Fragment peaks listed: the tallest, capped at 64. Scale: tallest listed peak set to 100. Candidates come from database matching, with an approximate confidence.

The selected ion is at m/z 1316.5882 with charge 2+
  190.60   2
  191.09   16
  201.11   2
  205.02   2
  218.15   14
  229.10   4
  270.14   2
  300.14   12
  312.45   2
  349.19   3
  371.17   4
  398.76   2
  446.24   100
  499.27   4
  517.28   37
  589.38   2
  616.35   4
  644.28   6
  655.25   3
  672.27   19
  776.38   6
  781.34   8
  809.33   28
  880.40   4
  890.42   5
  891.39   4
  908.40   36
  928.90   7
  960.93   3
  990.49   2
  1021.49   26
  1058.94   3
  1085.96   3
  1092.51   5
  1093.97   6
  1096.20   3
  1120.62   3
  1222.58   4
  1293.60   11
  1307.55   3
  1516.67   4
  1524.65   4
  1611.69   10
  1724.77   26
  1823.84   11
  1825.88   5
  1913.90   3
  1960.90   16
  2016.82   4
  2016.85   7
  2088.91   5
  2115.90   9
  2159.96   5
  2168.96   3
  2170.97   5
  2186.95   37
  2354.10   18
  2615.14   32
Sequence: YDAANHHVISNASC(+57.02)TTNC(+57.02)VAPMAK (prob. 0.99)
Molecular formula: C108H170N34O37S3; Calculated mass: 2631.1628 Da; Precursor mass error: -0.4 ppm; Intensity explained: 80%; Bond coverage: 16 of 23; Organism: Streptomyces rimosus; Residues the ladder does not order: Y1-D2, A3-H6, S13-C14, A23-K24
Peak assignments: {"PM-CO internal": 201.11, "y2": 218.15, "PM internal": 229.10, "APM internal": 300.14, "y3": 349.19, "APMA internal": 371.17, "y4": 446.24, "y5": 517.28, "y6": 616.35, "a6": 644.28, "b6-NH3": 655.25, "b6": 672.27, "y7": 776.38, "a7": 781.34, "b7": 809.33, "a8": 880.40, "y8": 890.42, "b8": 908.40, "b17(2+)": 928.90, "b9": 1021.49, "y10": 1092.51, "b20(2+)": 1093.97, "b11": 1222.58, "b12": 1293.60, "y14": 1524.65, "y15": 1611.69, "y16": 1724.77, "y17": 1823.84, "y18": 1960.90, "b18": 2016.82, "b19": 2115.90, "b20-H2O": 2168.96, "b20": 2186.95, "y22": 2354.10}

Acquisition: Sampled organism(s): Streptomyces rimosus subsp. rimosus. Sample conditions: material: cells. Peptides were produced with trypsin as the protease. Spectrometer: Q Exactive HF. Where isotope peaks gave a fragment's charge, it was converted to its singly charged m/z.